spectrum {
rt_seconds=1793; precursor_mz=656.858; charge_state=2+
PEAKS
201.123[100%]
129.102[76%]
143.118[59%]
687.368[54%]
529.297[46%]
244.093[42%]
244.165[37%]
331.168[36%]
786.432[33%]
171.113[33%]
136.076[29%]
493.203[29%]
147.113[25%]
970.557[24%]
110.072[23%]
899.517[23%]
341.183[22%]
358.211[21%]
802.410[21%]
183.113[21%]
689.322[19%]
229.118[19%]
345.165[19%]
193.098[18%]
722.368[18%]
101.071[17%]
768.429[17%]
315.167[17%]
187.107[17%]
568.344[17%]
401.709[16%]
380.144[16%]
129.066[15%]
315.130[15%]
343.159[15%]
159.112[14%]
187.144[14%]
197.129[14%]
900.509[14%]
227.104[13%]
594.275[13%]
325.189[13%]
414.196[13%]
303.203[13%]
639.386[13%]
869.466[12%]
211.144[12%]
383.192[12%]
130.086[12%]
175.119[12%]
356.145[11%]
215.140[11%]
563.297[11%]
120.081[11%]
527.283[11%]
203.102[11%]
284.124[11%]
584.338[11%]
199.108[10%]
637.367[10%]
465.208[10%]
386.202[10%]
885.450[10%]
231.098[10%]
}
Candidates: no peptide assigned
Measured neutral mass: 1311.701 Da

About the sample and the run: Enzymatic digestion was performed using trypsin. MS instrument: Q Exactive HF | fragmentation: HCD.